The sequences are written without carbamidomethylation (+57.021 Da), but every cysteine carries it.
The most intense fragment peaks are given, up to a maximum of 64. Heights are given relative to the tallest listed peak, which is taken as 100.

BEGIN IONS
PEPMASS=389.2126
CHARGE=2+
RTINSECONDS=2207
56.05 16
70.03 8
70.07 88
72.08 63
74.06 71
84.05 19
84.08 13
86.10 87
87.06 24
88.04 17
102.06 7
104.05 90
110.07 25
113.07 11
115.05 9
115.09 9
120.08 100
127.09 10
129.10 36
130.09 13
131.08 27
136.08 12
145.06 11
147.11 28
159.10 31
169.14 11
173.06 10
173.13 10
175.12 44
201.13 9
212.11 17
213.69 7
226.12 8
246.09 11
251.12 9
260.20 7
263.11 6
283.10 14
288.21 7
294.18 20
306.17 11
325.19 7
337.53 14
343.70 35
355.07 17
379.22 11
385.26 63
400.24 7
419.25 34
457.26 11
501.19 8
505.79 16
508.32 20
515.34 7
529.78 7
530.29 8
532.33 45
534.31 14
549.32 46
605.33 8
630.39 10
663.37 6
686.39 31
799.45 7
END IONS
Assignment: GGMFPLR
How sure: 95%
PTMs: none
Calculated monoisotopic mass: 776.4003 Da
Bond coverage: 5 of 6
From protein: Protein ELYS (AHCTF1, Q8WYP5)
Taxon: Homo sapiens
Termini: one end was not made by the enzyme
Order taken from the database: none
Annotation:
70.07  immonium P
86.10  immonium L/I
87.06  a(2)
104.05  immonium M
115.05  b(2)
120.08  immonium F
175.12  y(1)
246.09  b(3)
288.21  y(2)
385.26  y(3)
532.33  y(4)
663.37  y(5)

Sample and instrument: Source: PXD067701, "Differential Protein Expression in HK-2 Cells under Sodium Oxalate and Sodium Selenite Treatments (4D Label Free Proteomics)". Material from Homo sapiens was analysed. Sample conditions: strain: HK-2; material: cells; treatment: sodium oxalate. Enzyme used for proteolysis: trypsin. Measured on Q Exactive (HCD).